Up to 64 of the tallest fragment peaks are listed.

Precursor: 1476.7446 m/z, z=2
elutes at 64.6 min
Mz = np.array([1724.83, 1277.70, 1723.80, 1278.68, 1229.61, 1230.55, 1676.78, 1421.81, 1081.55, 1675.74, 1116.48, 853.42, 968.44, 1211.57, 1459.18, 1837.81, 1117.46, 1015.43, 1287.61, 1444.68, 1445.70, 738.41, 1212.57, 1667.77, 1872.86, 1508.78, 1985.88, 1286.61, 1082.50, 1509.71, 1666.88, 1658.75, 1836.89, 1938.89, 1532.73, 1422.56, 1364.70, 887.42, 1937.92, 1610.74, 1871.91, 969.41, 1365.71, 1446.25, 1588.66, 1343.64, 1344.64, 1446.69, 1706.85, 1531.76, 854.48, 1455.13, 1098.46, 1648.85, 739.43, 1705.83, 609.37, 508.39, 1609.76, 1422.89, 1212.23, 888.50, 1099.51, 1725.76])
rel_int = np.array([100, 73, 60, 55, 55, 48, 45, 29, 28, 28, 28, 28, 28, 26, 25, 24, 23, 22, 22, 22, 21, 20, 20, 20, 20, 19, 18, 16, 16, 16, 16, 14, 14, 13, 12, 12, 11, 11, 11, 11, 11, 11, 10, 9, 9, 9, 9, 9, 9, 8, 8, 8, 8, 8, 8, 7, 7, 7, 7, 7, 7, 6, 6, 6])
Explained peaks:
508.39 y2 +GK(tmtpro)
609.37 y3 +T
738.41 y4 +E
853.42 y5 +D
968.44 y6 +D
1081.55 y7 +I
1277.70 y9 +PV
1364.70 y10 +S
1421.81 y11 +G
1508.78 y12 +S
1609.76 y13 +T
1666.88 y14 +G
1723.80 y15 +G
1836.89 y16 +I
1937.92 y17 +T
887.42 b5
1015.43 b6 +Q
1116.48 b7 +T
1229.61 b8 +I
1286.61 b9 +G
1343.64 b10 +G
1444.68 b11 +T
1531.76 b12 +S
1588.66 b13 +G
1675.74 b14 +S
1871.91 b16 +PV
1648.85 y14-H2O
1705.83 y15-H2O
1706.85 y15-NH3
1098.46 b7-H2O
1211.57 b8-H2O
1658.75 b14-NH3
739.43 y4 iso1
854.48 y5 iso1
888.50 b5 iso1
969.41 y6 iso1
1082.50 y7 iso1
1117.46 b7 iso1
1230.55 b8 iso1
1278.68 y9 iso1
1344.64 b10 iso1
1365.71 y10 iso1
1445.70 b11 iso1
1509.71 y12 iso1
1667.77 y14 iso1
1938.89 y17 iso1
Rank 1: (tmtpro)-YTSAC(cam)QTIGGTSGSPVIDDETGK(tmtpro)
Posterior probability: 99%
Not ruled out: none
Modifications: a TMTpro tag on the N-terminus, carbamidomethylation on C5 and a TMTpro tag on K23
Calculated mass: 2951.4679 Da
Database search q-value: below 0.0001
Protein match: Serine protease (KY5_5120, A0A291QF06)
Location: 191-213
Taxon: Streptomyces formicae
Measured neutral mass: 2951.475 Da

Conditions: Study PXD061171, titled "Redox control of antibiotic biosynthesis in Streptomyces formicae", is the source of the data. The specimen is from Streptomyces formicae. Recorded for this sample: material: whole-cell biomass; medium: SFM agar; time: 5 days growth. Enzymatic digestion was performed using trypsin. The fragmentation method was CID, and the measurements were made on Orbitrap Eclipse. Low-resolution MS/MS; allow 0.5 m/z on fragment masses.